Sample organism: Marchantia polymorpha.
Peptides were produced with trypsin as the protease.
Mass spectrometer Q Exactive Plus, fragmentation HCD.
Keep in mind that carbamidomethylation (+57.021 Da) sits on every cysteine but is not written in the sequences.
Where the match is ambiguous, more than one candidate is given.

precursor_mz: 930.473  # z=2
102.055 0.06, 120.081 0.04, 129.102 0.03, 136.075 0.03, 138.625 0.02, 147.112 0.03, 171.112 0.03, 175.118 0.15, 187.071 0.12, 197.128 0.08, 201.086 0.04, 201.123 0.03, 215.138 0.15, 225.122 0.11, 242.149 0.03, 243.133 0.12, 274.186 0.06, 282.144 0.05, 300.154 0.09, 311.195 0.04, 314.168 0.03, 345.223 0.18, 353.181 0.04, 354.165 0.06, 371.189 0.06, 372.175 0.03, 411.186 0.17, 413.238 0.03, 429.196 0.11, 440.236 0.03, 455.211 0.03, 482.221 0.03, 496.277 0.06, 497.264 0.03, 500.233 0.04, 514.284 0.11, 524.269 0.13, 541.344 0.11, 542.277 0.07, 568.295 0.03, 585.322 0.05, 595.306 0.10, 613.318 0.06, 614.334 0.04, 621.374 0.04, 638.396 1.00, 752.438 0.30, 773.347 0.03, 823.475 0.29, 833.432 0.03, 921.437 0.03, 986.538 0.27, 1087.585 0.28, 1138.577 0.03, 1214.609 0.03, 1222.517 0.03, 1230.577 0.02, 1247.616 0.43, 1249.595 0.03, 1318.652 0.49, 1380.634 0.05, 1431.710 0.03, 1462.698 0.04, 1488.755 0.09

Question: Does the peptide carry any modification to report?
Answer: Nope.

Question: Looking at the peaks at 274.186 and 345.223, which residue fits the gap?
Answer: They sit 71.037 apart, and that matches alanine (A) (residue mass 71.037).

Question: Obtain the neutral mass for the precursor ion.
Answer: In daltons, 1858.931, from (m/z − 1.00728) × 2.

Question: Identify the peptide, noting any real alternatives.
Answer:
* ELEGLACTYANPPVAVR [99%]

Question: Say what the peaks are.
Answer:
ion	m/z
y6	638.396
y12	1318.652
y11	1247.616
y7	752.438
y8	823.475
y10	1087.585
y9	986.538
y3	345.223
b4-18	411.186
a2	215.138
y1	175.118
b5-18	524.269
internal-EG	187.071
b2	243.133
a5	514.284
b4	429.196
y5	541.344
b2-18	225.122
b6-18	595.306
y14	1488.755
internal-LEG	300.154
internal-PV	197.128
b5	542.277
a1	102.055
b6	613.318
b3-18	354.165
internal-EGLA	371.189
y2	274.186
internal-LEG-18	282.144
a6	585.322
y6-17	621.374
internal-GL	171.112
immonium Y	136.075
internal-LEGL	413.238
b3	372.175
b7	773.347
internal-GLA	242.149

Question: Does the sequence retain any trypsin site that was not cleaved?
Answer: Zero.

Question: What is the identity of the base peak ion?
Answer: The ion at m/z 638.396 is y6, corresponding to the last 6 residues (PPVAVR), charge 1+.

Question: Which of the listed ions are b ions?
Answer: b2, b3, b4, b5, b6 and b7.